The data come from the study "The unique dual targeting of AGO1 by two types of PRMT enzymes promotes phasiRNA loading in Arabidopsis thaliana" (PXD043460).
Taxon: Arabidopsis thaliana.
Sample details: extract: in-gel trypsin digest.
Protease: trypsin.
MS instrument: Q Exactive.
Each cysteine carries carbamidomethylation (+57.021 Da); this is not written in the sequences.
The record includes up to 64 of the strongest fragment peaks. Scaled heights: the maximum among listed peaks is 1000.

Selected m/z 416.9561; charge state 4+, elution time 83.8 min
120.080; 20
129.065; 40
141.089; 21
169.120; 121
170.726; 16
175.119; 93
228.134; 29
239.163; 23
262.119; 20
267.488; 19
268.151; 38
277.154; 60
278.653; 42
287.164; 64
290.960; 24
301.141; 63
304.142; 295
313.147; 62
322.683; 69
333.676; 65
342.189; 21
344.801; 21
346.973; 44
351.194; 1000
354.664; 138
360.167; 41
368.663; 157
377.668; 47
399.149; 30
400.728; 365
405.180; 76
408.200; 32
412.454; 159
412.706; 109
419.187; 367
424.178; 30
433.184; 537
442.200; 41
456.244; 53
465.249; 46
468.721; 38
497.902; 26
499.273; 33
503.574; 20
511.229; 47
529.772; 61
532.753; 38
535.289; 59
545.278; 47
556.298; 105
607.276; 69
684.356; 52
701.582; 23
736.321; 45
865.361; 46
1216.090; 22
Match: INLLDEEVGAGGQRR with a calcium ion in place of two protons (+37.947 Da) (unlocalised)
Match confidence: 90%
Close rivals: none
Neutral mass: 1663.795 Da
Marked peaks:
mz,ion
129.07,internal GA
175.12,y1
228.13,b2
267.49,y8+++
278.65,y5-NH3++
287.16,y5++
322.68,y6++
342.19,internal GQR
351.19,y7++
400.73,y8++
412.45,parent-H2O++++
412.71,parent-H2O++++ isotope
442.20,y12+++
456.24,y9-H2O++
465.25,y9++
499.27,y4-NH3
529.77,y10++
556.30,y5-NH3
607.28,b5
684.36,y7-NH3
736.32,b6
865.36,b7